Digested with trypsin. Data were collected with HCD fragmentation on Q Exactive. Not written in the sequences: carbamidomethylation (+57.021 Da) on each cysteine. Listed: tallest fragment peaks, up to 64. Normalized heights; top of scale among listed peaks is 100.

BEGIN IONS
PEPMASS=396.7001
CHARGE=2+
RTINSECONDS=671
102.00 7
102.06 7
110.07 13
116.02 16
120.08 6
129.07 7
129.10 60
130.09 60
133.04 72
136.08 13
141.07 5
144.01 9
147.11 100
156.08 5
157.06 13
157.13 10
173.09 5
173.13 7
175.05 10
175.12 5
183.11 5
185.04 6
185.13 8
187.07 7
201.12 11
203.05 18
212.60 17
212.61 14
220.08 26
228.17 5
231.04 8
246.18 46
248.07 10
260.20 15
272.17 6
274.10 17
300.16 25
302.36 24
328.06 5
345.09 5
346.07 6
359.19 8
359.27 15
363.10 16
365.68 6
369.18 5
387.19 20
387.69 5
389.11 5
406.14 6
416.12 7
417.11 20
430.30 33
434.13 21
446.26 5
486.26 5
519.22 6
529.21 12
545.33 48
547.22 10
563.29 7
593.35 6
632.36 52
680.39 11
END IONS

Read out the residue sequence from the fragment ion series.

The precursor has m/z 396.7001 and charge 2+, which gives a neutral mass of 791.386 Da.

y ladder, starting at 19.018 for water plus a proton, read from the C-terminus:
y1 147.11: +128.09 = K
y2 246.18: +99.07 = V
y3 359.27: +113.09 = L/I
y4 430.30: +71.03 = A
y5 545.33: +115.03 = D
y6 632.36: +87.03 = S
Between the last y ion and the whole peptide (MH+): 160.03 = C(+57.02)

b series, N-terminal end first, starting from the mass of a proton (1.007):
b2 248.07: +247.06 = a mass that would fit C(+57.02) + S
b3 363.10: +115.03 = D
b4 434.13: +71.03 = A
b5 547.22: +113.09 = L/I
Spacing between the final b ion and MH+ minus water: 227.16 = a mass that would fit K + V

Matched to CSDALVK, 791.385 Da calc. The masses do not tell L from I, so that choice is not read from the ladders.

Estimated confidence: 99%
Ions assigned:
* 129.10 = y1-H2O
* 130.09 = y1-NH3
* 133.04 = a1
* 147.11 = y1
* 157.13 = int. AL-CO
* 185.13 = int. AL
* 187.07 = int. DA
* 220.08 = a2
* 228.17 = y2-H2O
* 246.18 = y2
* 248.07 = b2
* 274.10 = int. SDA
* 300.16 = int. DAL
* 345.09 = b3-H2O
* 359.27 = y3
* 363.10 = b3
* 387.19 = int. SDAL
* 387.69 = p-H2O²⁺
* 406.14 = a4
* 416.12 = b4-H2O
* 430.30 = y4
* 434.13 = b4
* 519.22 = a5
* 529.21 = b5-H2O
* 545.33 = y5
* 547.22 = b5
* 632.36 = y6